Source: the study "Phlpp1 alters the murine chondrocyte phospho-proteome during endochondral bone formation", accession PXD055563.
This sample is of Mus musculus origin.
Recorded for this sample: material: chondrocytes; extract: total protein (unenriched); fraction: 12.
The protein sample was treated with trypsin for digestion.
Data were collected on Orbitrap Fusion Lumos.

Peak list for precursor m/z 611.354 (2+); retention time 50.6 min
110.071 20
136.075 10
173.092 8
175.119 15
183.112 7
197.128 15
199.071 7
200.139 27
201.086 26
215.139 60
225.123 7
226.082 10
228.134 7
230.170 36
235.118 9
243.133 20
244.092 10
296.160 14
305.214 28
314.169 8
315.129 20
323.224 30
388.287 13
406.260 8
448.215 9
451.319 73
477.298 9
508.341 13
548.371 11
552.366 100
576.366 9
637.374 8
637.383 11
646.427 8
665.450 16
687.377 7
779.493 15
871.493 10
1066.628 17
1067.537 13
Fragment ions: 451.32 y1, 552.37 y2, 665.45 y3, 779.49 y4, 243.13 b2, 314.17 b3, 225.12 b2-H2O, 296.16 b3-H2O, 215.14 a2, 173.09 internal AE-CO, 200.14 internal NI-CO, 201.09 internal AE, 226.08 internal EN-H2O, 228.13 internal NI, 244.09 internal EN, 315.13 internal AEN, 305.21 whole tag
Ranking:
  EIAENITK(+304.21): confident
Modified residues: a TMTpro tag on K8
Theoretical neutral mass: 1220.6937 Da
Share of listed intensity explained: 60%
Backbone bonds with an ion: 6 of 7
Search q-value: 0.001
Source protein: Arginine--tRNA ligase, cytoplasmic (Rars1, Q9D0I9)
Precursor neutral mass: 1220.693 Da
Residues whose order the peaks leave open: E1-I2